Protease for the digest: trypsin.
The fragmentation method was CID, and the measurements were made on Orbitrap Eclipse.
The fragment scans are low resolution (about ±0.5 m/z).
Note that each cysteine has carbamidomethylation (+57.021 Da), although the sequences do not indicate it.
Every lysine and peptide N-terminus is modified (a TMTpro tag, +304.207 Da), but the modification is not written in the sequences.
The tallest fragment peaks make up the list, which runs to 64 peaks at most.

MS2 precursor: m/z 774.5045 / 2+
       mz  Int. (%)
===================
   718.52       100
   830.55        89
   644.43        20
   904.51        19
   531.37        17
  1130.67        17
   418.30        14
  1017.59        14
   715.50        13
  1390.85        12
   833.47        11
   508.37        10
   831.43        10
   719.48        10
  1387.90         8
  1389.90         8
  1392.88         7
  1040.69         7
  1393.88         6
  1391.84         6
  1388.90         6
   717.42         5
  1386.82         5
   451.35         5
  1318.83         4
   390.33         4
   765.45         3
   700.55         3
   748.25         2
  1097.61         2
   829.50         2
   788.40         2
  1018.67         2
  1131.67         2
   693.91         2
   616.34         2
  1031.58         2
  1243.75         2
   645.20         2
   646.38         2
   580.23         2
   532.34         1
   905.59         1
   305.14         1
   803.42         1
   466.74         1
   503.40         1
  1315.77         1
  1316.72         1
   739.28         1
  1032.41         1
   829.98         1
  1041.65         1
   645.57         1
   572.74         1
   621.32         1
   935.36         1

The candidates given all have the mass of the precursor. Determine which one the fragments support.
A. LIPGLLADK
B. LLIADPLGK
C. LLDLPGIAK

B

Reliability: 0.99
Peak labels: {"451.35": "y1", "508.37": "y2", "718.52": "y4", "833.47": "y5", "904.51": "y6", "1017.59": "y7", "1130.67": "y8", "418.30": "b1", "531.37": "b2", "644.43": "b3", "715.50": "b4", "830.55": "b5", "1040.69": "b7", "1097.61": "b8", "700.55": "y4-H2O", "390.33": "a1", "765.45": "p-H2O²⁺", "532.34": "b2 M+1", "719.48": "y4 M+1", "831.43": "b5 M+1", "905.59": "y6 M+1", "1018.67": "y7 M+1", "1041.65": "b7 M+1", "1131.67": "y8 M+1"}